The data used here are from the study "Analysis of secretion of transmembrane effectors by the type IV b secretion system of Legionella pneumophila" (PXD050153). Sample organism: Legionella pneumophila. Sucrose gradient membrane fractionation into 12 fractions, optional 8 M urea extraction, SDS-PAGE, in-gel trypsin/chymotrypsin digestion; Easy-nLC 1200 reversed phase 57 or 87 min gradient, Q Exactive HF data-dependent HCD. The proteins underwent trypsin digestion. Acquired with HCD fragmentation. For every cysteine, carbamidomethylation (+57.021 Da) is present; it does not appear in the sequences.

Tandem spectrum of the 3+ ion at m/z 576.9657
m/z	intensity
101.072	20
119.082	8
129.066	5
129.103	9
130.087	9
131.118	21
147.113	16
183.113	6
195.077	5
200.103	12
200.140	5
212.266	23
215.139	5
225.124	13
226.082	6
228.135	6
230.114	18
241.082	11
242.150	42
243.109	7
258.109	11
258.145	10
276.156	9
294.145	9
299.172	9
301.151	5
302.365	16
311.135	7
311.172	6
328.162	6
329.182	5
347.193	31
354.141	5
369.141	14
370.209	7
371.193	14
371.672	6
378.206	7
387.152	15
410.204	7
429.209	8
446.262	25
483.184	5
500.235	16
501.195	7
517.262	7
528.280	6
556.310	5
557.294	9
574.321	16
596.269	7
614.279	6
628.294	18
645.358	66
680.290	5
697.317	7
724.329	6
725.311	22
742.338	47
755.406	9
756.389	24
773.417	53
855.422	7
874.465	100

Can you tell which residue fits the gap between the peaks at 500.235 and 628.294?
Gap: 128.059 | Match: glutamine (Q) | Residue mass: 128.059

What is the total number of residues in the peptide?
A total of 15 residues.

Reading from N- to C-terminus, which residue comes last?
Lysine [K].

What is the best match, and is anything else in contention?
LQEEQNITQAQVAEK, high

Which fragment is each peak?
101.072 Imm-Q, 129.103 y1-H2O, 130.087 y1-NH3, 147.113 y1, 200.103 int(QA), 200.140 int(NI-CO), 215.139 int(IT), 225.124 b2-NH3, 228.135 int(NI), 230.114 int(TQ), 242.150 b2, 243.109 int(QN), 258.109 int(QE), 258.145 y2-H2O, 276.156 y2, 299.172 int(AQV), 301.151 int(TQA), 328.162 int(QAQ), 329.182 y3-H2O, 347.193 y3, 369.141 int(QEE-H2O), 370.209 int(AQVA), 371.193 b3, 378.206 y7-H2O++, 387.152 int(QEE), 429.209 int(TQAQ), 446.262 y4, 500.235 b4, 501.195 int(EEQN), 556.310 y5-H2O, 557.294 y5-NH3, 574.321 y5, 628.294 b5, 645.358 y6, 724.329 b6-H2O, 725.311 b6-NH3, 742.338 b6, 755.406 y7-H2O, 756.389 y7-NH3, 773.417 y7, 855.422 b7, 874.465 y8

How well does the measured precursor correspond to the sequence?
With a calculated m/z of 576.9636, the error comes to +3.6 ppm.

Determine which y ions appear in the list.
y1, y2, y3, y4, y5, y6, y7 and y8.

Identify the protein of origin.
Protein IcmE (DotG) (NCTC12000_00585, A0A378K1N3), residues 75 to 89; it is shared, with other genes numbering 2.